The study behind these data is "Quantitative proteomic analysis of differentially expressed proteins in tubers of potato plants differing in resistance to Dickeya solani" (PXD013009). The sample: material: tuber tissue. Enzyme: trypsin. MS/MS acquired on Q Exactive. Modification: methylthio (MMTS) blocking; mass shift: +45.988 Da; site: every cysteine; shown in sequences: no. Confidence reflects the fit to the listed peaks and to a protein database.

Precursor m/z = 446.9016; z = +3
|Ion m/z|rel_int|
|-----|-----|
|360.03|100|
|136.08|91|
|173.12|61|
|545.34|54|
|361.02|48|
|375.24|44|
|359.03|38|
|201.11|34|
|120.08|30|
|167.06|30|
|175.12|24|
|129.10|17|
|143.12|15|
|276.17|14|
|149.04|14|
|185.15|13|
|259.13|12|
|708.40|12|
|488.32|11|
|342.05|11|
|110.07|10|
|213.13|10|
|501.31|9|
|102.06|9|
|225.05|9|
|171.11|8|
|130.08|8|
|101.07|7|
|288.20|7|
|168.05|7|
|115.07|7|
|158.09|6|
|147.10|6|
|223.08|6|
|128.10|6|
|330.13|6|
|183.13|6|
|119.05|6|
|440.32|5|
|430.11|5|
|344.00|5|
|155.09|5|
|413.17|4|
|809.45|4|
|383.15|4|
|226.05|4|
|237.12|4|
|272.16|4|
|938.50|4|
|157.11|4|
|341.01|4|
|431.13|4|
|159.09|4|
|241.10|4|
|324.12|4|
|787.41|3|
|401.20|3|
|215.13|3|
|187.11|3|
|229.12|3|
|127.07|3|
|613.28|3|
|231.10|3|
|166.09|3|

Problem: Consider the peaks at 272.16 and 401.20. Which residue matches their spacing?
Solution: The distance between the peaks is 129.04, which fits the residue mass of glutamate (E), 129.04.

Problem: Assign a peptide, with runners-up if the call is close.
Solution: TVAEETYGIVTR
Estimated confidence: 0.99

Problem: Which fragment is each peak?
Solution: Y immonium at 136.08, y5 at 545.34, y3 at 375.24, y1 at 175.12, y2 at 276.17, y6 at 708.40, y4 at 488.32, E immonium at 102.06, y2-NH3 2+ at 130.08, y1-NH3 at 158.09, int. AEE at 330.13, y7 at 809.45, b3 at 272.16, y8 at 938.50, y1-H2O at 157.11, b4 at 401.20, b6-H2O at 613.28

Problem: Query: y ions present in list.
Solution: y1, y2, y3, y4, y5, y6, y7 and y8.

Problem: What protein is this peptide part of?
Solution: Pom14 protein (M1AKX9), residues 44 to 55.

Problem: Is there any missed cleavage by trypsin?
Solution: None were missed.